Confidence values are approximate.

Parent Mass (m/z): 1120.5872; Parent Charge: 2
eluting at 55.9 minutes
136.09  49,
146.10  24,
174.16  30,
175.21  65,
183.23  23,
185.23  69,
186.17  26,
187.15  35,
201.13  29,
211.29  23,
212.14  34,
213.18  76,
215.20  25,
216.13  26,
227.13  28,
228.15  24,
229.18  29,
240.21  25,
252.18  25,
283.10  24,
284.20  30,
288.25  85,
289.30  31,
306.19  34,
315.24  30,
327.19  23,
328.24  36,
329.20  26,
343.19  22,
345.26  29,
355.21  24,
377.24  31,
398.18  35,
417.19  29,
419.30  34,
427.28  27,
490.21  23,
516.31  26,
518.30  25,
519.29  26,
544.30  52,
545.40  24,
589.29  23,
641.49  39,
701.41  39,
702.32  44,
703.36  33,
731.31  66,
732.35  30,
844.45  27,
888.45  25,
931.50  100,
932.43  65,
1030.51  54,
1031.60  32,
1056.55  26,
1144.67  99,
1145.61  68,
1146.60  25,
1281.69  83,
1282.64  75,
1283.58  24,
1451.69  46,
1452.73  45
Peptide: VLDW[Trp->Kynurenin]AAEGLHNVSISQVELR
Match confidence: fairly confident
Monoisotopic mass: 2239.1597 Da
Explained intensity: 52%
Cleavages seen: 15 of 19
Species: Escherichia coli
Observed mass: 2239.160 Da
Residues whose order the peaks leave open: V1-L2, A6-E7, G8-L9, S15-Q16
Identified fragments:
- 175.21: y1
- 185.23: a2
- 213.18: b2
- 288.25: y2
- 328.24: b3
- 417.19: y3
- 490.21: a4
- 516.31: y4
- 518.30: b4
- 589.29: b5
- 641.49: y11^2+
- 731.31: y6
- 732.35: y6 13C
- 844.45: y7
- 931.50: y8
- 932.43: y8 13C
- 1030.51: y9
- 1031.60: y9 13C
- 1144.67: y10
- 1145.61: y10 13C
- 1281.69: y11
- 1282.64: y11 13C
- 1451.69: y13
- 1452.73: y13 13C

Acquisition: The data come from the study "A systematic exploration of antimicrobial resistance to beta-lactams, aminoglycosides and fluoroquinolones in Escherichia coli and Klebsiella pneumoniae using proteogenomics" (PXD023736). This sample is of Escherichia coli origin. Clinical Escherichia coli and Klebsiella pneumoniae isolates were profiled by whole genome sequencing, broth microdilution susceptibility testing and shotgun proteomics to see which antimicrobial resistance proteins can be detected by LC-MS/MS and explain resistance to beta-lactams, aminoglycosides and fluoroquinolones. Protein abundances, including porins, were compared between resistant and susceptible isolates. Sample details: material: cell pellet; medium: Mueller-Hinton II broth; time: overnight culture. For digestion, trypsin was used. For these measurements the instrument was Orbitrap Fusion Lumos and fragmentation was done by HCD. Expect fragment mass errors of up to 0.5 m/z.